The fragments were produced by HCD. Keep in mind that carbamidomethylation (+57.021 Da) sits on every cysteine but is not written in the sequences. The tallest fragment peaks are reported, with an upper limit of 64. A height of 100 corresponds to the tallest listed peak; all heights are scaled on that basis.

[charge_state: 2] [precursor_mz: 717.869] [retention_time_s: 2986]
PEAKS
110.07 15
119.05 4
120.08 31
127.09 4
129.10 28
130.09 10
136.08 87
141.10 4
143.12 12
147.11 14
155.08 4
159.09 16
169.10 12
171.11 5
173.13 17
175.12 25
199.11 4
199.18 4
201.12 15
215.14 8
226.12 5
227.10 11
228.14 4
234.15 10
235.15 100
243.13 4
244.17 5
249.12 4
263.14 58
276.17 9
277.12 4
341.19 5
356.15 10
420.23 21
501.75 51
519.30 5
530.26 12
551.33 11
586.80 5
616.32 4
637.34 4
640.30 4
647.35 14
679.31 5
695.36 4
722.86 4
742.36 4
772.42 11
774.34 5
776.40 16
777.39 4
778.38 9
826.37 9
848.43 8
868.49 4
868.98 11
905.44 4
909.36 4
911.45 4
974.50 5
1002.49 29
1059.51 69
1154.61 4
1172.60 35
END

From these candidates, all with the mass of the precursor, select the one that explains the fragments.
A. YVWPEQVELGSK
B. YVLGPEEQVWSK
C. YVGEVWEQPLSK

Choose B, YVLGPEEQVWSK.

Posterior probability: 0.99
Explained peaks: GP-CO internal at 127.09, y1-H2O at 129.10, y1-NH3 at 130.09, imm(Y) at 136.08, LG-CO internal at 143.12, y1 at 147.11, GP internal at 155.08, imm(W) at 159.09, LG internal at 171.11, PE-CO internal at 199.11, PE internal at 227.10, QV internal at 228.14, y2 at 234.15, a2 at 235.15, b2 at 263.14, PEE internal at 356.15, y3 at 420.23, y8^2+ at 501.75, y4 at 519.30, y9^2+ at 530.26, y10^2+ at 586.80, y5 at 647.35, y6 at 776.40, y7 at 905.44, y8 at 1002.49, y9 at 1059.51, y10 at 1172.60